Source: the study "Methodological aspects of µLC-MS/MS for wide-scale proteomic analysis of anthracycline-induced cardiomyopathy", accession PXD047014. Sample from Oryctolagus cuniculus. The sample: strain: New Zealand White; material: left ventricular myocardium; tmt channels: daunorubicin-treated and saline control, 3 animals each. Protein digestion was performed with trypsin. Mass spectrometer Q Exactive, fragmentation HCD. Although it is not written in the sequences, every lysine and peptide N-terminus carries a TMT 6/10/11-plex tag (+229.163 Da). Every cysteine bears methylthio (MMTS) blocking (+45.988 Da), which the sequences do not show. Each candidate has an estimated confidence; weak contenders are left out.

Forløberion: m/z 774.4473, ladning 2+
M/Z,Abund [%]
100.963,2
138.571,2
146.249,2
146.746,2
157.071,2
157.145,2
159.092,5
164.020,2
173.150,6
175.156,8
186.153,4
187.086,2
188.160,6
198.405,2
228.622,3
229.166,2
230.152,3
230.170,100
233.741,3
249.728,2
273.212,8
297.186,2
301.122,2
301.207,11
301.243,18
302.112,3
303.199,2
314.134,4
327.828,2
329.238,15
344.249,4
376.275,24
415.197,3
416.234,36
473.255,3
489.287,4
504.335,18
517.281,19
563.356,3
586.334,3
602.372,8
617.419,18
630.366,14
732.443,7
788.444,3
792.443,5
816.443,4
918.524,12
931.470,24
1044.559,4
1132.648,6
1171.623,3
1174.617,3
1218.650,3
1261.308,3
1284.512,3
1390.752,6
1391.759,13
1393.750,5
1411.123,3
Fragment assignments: 376.275 y1 | 504.335 y2 | 617.419 y3 | 732.443 y4 | 918.524 y5 | 1132.648 y7 | 301.207 b1 | 416.234 b2 | 517.281 b3 | 630.366 b4 | 816.443 b5 | 931.470 b6 | 1044.559 b7 | 273.212 a1 | 489.287 a3 | 602.372 a4 | 788.444 a5 | 302.112 internal WD | 415.197 internal LWD | 159.092 W immonium | 230.170 cleaved tag
Candidate: ADTLWDIQK
Probability correct: 0.99
Monoisotopic mass: 1546.8761 Da; Precursor mass error: +2.6 ppm; Matched intensity: 68%; Cleavages seen: 8 of 8; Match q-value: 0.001; Source protein: L-lactate dehydrogenase B chain (LDHB, P13490); Residues: 204-212; Organism: Oryctolagus cuniculus; Peptide ends: one end was not made by the enzyme